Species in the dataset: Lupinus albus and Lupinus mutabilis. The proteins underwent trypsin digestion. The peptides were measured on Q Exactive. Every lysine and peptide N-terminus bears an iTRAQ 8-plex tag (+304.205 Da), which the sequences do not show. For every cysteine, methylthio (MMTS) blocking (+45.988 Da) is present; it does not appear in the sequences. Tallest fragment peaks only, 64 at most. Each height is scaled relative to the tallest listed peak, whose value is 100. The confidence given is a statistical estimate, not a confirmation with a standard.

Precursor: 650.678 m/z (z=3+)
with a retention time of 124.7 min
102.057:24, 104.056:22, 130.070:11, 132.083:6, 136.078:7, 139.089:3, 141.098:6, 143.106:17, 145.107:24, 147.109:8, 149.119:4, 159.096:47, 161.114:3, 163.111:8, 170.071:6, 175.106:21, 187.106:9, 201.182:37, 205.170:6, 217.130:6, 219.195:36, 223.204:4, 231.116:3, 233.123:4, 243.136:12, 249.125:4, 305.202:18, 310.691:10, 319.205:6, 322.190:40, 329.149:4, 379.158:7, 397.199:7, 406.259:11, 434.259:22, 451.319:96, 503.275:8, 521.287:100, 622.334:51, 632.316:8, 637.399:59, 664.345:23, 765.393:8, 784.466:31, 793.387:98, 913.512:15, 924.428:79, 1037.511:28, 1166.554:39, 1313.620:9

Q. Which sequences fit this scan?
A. ETEEMLEFWK
Confidence: 99%

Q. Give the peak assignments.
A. 310.691: y2-NH3^2, 319.205: y2^2, 406.259: a1, 434.259: b1, 451.319: y1, 637.399: y2, 664.345: b3, 765.393: a4, 784.466: y3, 793.387: b4, 913.512: y4, 924.428: b5, 1037.511: b6, 1166.554: b7, 1313.620: b8

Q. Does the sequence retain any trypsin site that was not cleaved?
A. There are none.